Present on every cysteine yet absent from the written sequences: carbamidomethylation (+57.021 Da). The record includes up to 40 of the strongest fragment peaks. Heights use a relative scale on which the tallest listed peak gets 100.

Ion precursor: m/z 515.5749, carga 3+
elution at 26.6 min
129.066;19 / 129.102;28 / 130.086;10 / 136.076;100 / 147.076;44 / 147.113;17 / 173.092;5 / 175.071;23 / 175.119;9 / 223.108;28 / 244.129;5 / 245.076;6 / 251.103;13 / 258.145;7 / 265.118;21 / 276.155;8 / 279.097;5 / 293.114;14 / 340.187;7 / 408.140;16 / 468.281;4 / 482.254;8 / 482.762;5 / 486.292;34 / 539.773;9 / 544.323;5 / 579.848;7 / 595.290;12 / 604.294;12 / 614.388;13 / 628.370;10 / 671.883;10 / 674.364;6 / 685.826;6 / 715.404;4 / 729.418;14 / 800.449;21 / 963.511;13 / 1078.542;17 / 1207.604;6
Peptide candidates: {"SSYEDYADKPLEK": "99%"}
Modified residues: none
Formula: C68H101N15O26
Monoisotopic mass: 1543.7042 Da
Error: -0.9 ppm
Matched intensity: 84%
Bond coverage: 10 of 12
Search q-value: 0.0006
Species: Homo sapiens
Measured neutral mass: 1543.703 Da
Peak annotations: y1-18 at 129.102 | y1-17 at 130.086 | imm(Y) at 136.076 | a2 at 147.076 | y1 at 147.113 | b2 at 175.071 | int SY-28 at 223.108 | int DK at 244.129 | int ED at 245.076 | int SY at 251.103 | y2-18 at 258.145 | int YE-28 at 265.118 | y2 at 276.155 | int DY at 279.097 | int YE at 293.114 | int PLE at 340.187 | int YED at 408.140 | y4-18 at 468.281 | y4 at 486.292 | y9^2+ at 539.773 | y10-18^2+ at 595.290 | y10^2+ at 604.294 | y5 at 614.388 | y11^2+ at 685.826 | y6 at 729.418 | y7 at 800.449 | y8 at 963.511 | y9 at 1078.542

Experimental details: The sample was prepared from Homo sapiens. Cleavage enzyme: trypsin. The peptide ions were fragmented by HCD; the mass spectrometer was Orbitrap Exploris 480.